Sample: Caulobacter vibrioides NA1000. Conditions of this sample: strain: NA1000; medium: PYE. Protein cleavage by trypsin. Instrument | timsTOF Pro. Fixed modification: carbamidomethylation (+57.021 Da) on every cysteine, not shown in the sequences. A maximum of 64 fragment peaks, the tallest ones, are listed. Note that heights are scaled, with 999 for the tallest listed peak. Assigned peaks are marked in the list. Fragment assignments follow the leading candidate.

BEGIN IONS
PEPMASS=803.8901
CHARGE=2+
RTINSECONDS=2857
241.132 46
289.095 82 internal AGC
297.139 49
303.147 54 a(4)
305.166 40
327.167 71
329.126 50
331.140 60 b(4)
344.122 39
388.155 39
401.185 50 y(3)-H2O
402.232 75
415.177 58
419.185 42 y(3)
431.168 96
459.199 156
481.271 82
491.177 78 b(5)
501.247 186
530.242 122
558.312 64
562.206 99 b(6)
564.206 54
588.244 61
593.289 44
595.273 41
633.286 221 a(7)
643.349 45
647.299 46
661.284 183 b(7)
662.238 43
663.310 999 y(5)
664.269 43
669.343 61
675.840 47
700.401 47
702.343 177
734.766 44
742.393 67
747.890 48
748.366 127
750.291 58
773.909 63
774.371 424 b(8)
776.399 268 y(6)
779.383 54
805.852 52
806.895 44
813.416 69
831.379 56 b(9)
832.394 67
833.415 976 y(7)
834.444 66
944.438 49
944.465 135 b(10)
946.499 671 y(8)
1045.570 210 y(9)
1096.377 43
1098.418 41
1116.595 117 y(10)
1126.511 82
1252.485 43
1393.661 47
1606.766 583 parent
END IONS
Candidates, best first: {"MAAGCAVLGLPFDRE": "99%"}
Modifications: only the fixed ones; Formula: C69H111N19O21S2; Calculated mass: 1605.7643 Da; Bond coverage: 8 of 14; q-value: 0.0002; Source protein: Probable branched-chain-amino-acid aminotransferase (CCNA_03047, A0A0H3CDT0); Measured neutral mass: 1605.766 Da; Cleavage: one end was not made by the enzyme; Order not fixed by the main ion series: M1-G4, P11-F12, D13-E15